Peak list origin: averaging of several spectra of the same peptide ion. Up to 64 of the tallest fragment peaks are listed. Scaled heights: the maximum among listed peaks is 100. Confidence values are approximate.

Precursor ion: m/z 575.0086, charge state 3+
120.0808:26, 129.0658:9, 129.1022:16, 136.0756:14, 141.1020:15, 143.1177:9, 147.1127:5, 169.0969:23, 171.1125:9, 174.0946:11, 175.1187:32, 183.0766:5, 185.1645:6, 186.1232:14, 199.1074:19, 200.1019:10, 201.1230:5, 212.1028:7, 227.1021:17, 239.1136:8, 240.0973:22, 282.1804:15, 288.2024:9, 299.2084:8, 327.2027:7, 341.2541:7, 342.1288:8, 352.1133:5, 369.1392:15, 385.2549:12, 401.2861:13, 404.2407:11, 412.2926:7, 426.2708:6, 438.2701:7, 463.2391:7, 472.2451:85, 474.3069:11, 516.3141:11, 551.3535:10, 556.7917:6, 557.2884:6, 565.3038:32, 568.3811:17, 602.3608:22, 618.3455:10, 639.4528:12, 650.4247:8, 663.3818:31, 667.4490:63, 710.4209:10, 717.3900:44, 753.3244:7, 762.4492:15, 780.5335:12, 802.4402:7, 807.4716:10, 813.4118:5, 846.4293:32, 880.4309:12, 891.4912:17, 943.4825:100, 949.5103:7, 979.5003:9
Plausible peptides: {"[+57.0215]-IKLVGVIPEDQSVLR": "95%"}
Mods: carbamidomethylation on the N-terminus
Monoisotopic mass: 1722.0040 Da
Matched intensity: 56%
Backbone bonds with an ion: 12 of 14
Source protein: Septum site-determining protein MinD (minD, P0AEZ3)
Residues: 205-219
Protein's organism: Escherichia coli
What each peak is: 141.10 is b(2)-H2O 2+, 143.12 is a(1), 171.11 is b(1), 175.12 is y(1), 199.11 is internal PE-CO, 227.10 is internal PE, 282.18 is b(2)-NH3, 288.20 is y(2), 299.21 is b(2), 341.25 is internal KLV, 342.13 is internal PED, 412.29 is b(3), 463.24 is y(8)-H2O 2+, 472.25 is y(8) 2+, 474.31 is y(4), 551.35 is b(5)-NH3, 568.38 is b(5), 602.36 is y(5), 639.45 is a(6), 650.42 is b(6)-NH3, 667.45 is b(6), 717.39 is y(6), 780.53 is b(7), 846.43 is y(7), 943.48 is y(8)

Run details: Source organism: Escherichia coli. Note that fragmentation was by HCD.